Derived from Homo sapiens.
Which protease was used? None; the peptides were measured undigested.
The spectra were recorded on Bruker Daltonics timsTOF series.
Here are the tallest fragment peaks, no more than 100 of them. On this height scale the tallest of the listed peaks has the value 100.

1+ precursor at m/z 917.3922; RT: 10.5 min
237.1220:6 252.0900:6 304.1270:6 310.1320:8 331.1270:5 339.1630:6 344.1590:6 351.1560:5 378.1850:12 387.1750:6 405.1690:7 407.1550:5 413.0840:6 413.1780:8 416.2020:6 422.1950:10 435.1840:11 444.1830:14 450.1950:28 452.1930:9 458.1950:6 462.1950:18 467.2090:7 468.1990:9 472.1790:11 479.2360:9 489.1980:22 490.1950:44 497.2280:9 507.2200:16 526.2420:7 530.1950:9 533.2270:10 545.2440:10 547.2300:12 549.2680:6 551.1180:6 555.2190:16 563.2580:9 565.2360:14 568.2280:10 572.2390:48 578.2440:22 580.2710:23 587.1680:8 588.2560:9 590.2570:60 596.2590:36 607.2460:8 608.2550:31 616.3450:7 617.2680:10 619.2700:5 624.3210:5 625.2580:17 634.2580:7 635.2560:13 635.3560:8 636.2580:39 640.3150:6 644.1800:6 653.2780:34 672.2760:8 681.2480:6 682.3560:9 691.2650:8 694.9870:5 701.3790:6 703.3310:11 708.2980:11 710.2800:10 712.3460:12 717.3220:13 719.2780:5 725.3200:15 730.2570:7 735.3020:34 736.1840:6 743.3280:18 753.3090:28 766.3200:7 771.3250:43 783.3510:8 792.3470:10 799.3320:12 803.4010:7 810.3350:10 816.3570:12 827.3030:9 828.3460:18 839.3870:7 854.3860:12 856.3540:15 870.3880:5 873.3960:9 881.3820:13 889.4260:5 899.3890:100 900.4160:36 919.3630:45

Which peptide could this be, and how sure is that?
TYGQGTYGA (99%)

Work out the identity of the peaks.
ion	m/z
a2	237.1220
y3	310.1320
a4	422.1950
b4	450.1950
y5	468.1990
b5-H2O	489.1980
b5-NH3	490.1950
b5	507.2200
y6-H2O	578.2440
a6	580.2710
b6-H2O	590.2570
y6	596.2590
b6	608.2550
y7-H2O	635.2560
y7-NH3	636.2580
y7	653.2780
a7	743.3280
b7-H2O	753.3090
b7	771.3250
y8-NH3	799.3320
b8-H2O	810.3350
y8	816.3570
b8	828.3460
parent-H2O	899.3890

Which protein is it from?
Probable ATP-dependent RNA helicase DDX17 (DDX17, Q92841), residues 634 to 642.

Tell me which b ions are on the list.
b4, b5, b6, b7 and b8.